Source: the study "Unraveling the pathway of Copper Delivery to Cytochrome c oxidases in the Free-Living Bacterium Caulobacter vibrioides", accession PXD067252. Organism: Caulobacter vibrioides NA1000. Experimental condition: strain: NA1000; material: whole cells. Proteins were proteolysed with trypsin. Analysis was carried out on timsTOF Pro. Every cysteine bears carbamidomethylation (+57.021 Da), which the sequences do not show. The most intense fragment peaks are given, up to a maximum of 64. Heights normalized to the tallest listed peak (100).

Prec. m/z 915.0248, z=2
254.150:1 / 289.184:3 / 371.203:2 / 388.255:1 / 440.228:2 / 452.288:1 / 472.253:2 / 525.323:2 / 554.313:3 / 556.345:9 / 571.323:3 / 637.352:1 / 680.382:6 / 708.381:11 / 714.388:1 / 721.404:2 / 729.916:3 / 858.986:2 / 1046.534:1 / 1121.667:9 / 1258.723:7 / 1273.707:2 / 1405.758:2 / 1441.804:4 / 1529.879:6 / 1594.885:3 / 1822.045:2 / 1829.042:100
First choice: IWATVHPLLQNPAVAAK - 99%
Modified residues: none; Monoisotopic mass: 1828.0359 Da; Precursor mass error: -0.5 ppm; Intensity explained: 92%; Cleavages seen: 8 of 16; Protein's organism: Caulobacter vibrioides; Measured neutral mass: 1828.035 Da
Peak labels: 289.184 y3, 388.255 y4, 556.345 y6, 1121.667 y11, 1258.723 y12, 729.916 y14++, 1529.879 y15, 371.203 b3, 472.253 b4, 571.323 b5, 708.381 b6, 1273.707 b11, 637.352 b11++, 1441.804 b13, 721.404 b13++, 1594.885 b15-NH3, 680.382 a6, 1829.042 precursor, 452.288 PLLQ internal